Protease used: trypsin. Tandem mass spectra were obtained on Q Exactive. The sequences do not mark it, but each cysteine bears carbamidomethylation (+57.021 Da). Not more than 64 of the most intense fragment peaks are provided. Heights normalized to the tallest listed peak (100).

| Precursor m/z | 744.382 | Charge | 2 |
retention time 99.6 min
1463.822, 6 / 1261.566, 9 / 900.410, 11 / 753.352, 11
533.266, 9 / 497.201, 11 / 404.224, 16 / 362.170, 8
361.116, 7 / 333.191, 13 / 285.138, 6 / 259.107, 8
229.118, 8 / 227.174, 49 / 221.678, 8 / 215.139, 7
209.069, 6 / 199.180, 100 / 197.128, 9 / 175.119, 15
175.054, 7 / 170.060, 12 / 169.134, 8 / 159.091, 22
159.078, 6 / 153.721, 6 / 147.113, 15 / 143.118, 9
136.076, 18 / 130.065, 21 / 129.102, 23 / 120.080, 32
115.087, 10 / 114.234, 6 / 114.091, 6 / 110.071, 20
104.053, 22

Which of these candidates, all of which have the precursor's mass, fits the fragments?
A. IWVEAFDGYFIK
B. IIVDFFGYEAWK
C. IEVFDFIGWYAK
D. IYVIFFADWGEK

The answer is IIVDFFGYEAWK, option B. Looking at matched b and y ions, we get 1 for A, 8 for B, 1 for C and 1 for D.

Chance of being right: 0.99
Explained peaks: 147.11 = y1 +K, 333.19 = y2 +W, 404.22 = y3 +A, 533.27 = y4 +E, 753.35 = y6 +GY, 900.41 = y7 +F, 1261.57 = y10 +VDF, 227.17 = b2 +II, 129.10 = y1-18, 199.18 = a2, 362.17 = internal-VDF, 497.20 = internal-FGYE, 120.08 = imm. F, 136.08 = imm. Y, 159.09 = imm. W